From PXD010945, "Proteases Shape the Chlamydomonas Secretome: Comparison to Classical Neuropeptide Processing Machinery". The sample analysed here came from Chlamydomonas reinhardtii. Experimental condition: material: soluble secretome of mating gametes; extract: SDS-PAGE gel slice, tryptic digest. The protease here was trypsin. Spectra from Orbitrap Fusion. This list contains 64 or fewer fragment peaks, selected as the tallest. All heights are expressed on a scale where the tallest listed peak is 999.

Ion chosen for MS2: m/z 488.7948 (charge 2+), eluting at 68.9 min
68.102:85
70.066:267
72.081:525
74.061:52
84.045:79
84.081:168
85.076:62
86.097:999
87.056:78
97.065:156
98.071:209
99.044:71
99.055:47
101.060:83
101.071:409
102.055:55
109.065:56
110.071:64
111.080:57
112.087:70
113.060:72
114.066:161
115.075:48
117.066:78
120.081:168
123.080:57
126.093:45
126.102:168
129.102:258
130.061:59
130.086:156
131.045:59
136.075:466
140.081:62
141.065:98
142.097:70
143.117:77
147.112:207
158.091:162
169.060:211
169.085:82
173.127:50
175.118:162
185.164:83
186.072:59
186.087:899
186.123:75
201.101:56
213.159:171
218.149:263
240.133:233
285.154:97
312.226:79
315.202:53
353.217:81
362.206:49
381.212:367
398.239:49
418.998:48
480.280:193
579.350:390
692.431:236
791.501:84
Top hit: ANVLVVYAK (prob. 99%)
Formula: C46H77N11O12
Calculated monoisotopic mass: 975.5753 Da
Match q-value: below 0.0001
Protein: Isovaleryl-CoA dehydrogenase, mitochondrial (CHLRE_06g296400v5, A8IPE0)
Species: Chlamydomonas reinhardtii
Observed mass: 975.575 Da
Order not shown by the fragments: A1-N2
Fragment matches:
68.102:85 "none"
70.066:267 "none"
72.081:525 "imm(V)"
74.061:52 "none"
84.045:79 "none"
84.081:168 "imm(K-NH3)"
85.076:62 "none"
86.097:999 "imm(L/I)"
87.056:78 "imm(N)"
97.065:156 "none"
98.071:209 "none"
99.044:71 "none"
99.055:47 "none"
101.060:83 "none"
101.071:409 "none"
102.055:55 "none"
109.065:56 "none"
110.071:64 "none"
111.080:57 "none"
112.087:70 "none"
113.060:72 "none"
114.066:161 "none"
115.075:48 "none"
117.066:78 "none"
120.081:168 "none"
123.080:57 "none"
126.093:45 "none"
126.102:168 "none"
129.102:258 "y1-H2O"
130.061:59 "none"
130.086:156 "y1-NH3"
131.045:59 "none"
136.075:466 "imm(Y)"
140.081:62 "none"
141.065:98 "none"
142.097:70 "none"
143.117:77 "none"
147.112:207 "y1"
158.091:162 "a2"
169.060:211 "b2-NH3"
169.085:82 "none"
173.127:50 "none"
175.118:162 "none"
185.164:83 "int. VL-CO"
186.072:59 "none"
186.087:899 "b2"
186.123:75 "none"
201.101:56 "none"
213.159:171 "int. VL"
218.149:263 "y2"
240.133:233 "none"
285.154:97 "b3"
312.226:79 "int. VLV"
315.202:53 "none"
353.217:81 "none"
362.206:49 "int. VVY"
381.212:367 "y3"
398.239:49 "b4"
418.998:48 "none"
480.280:193 "y4"
579.350:390 "y5"
692.431:236 "y6"
791.501:84 "y7"